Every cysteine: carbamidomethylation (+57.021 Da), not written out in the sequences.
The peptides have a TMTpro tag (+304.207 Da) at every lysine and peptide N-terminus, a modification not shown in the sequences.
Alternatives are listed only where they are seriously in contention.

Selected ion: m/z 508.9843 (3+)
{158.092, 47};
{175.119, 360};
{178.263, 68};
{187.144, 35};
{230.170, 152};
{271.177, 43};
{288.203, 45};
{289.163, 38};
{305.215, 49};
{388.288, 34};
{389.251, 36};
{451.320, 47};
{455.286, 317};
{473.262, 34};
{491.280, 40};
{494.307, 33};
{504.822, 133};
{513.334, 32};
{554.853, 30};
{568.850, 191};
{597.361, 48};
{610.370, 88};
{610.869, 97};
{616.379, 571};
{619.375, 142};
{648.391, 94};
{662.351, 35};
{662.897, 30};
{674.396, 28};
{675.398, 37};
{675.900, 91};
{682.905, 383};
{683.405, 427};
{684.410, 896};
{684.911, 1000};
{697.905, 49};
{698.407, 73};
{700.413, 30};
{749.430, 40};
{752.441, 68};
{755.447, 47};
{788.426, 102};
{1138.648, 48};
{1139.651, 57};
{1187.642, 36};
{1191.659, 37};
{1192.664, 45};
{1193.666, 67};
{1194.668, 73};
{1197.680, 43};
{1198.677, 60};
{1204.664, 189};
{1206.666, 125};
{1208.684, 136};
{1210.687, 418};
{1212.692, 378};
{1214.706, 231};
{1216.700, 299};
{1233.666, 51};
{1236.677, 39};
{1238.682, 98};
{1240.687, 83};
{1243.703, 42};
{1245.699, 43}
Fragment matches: y1 = 175.119; y2 = 288.203; y3 = 389.251; y5 = 616.379; y7 = 788.426; b3^2 = 455.286; b4^2 = 504.822; b5^2 = 568.850; b6^2 = 619.375; y1-NH3 = 158.092; y2-NH3 = 271.177; b6-H2O^2 = 610.370; whole tag = 305.215; b6-H2O^2 M+1 = 610.869
Possible sequences:
* KGDVQTIR, 99%
Calculated monoisotopic mass: 1523.9281 Da; Matched intensity: 25%; Cleavages seen: 6 of 7; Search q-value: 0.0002; Protein match: Xin actin-binding repeat-containing protein 1 (Xirp1, O70373); Residues: 592-599

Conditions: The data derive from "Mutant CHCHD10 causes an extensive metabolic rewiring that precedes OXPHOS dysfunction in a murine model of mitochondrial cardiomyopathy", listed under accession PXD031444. Derived from Mus musculus. The sample: material: heart. The proteins were cleaved with trypsin. These are HCD spectra acquired on Orbitrap Fusion Lumos.